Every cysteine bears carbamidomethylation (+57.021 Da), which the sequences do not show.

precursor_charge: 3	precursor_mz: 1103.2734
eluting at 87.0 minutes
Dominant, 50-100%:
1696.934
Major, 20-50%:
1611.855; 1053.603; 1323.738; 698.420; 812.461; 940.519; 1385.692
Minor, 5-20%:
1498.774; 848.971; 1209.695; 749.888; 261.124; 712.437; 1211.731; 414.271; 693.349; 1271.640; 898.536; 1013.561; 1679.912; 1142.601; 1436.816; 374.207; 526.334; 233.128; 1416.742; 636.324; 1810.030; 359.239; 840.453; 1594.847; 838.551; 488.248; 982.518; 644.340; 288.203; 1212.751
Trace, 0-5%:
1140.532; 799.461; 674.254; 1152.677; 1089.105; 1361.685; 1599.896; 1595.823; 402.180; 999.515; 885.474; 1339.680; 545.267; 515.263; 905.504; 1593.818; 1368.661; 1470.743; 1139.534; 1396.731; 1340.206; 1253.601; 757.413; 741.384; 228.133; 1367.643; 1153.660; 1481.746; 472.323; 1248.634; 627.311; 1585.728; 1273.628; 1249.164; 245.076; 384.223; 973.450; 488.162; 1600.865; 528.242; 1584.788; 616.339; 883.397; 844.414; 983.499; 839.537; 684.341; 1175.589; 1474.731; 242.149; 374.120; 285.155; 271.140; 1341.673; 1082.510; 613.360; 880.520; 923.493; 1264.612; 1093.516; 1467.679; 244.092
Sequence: KGQVLSVSVDEENIIPYINGVLQNPELALR
Estimated confidence: 99%
Lower-ranked matches: none found
Modifications: none; Formula: C147H243N39O47; Calculated mass: 3306.7824 Da; Share of listed intensity explained: 76%; Cleavages seen: 23 of 29; Order not fixed by the main ion series: K1-L5, P25-E26, L29-R30
Identified fragments:
228.133	internal QV
233.128	internal PY-CO
242.149	internal LQ
244.092	internal EN
245.076	internal DE
261.124	internal PY
271.140	internal NGV
285.155	internal GQV
288.203	y2
359.239	y3
374.120	internal DEE
374.207	internal IPY
384.223	internal INGV
472.323	y4
488.162	internal DEEN
488.248	internal PYIN
526.334	b5
545.267	internal PYING
613.360	b6
636.324	b12++
644.340	internal PYINGV
684.341	b13-H2O++
693.349	b13++
698.420	y6
712.437	b7
741.384	b14-NH3++
749.888	b14++
799.461	b8
812.461	y7
840.453	y15-NH3++
848.971	y15++
880.520	b9-H2O
898.536	b9
905.504	y16++
923.493	y8-NH3
940.519	y8
1013.561	b10
1053.603	y9
1142.601	b11
1152.677	y10
1209.695	y11
1271.640	b12
1323.738	y12
1368.661	b13-NH3
1385.692	b13
1436.816	y13
1481.746	b14-NH3
1498.774	b14
1594.847	b15-NH3
1599.896	y14
1611.855	b15
1679.912	y15-NH3
1696.934	y15
1810.030	y16

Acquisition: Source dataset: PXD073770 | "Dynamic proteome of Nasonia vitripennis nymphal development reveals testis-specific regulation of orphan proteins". Species of origin: Nasonia vitripennis. The digesting enzyme was trypsin. The instrument used was Q Exactive HF.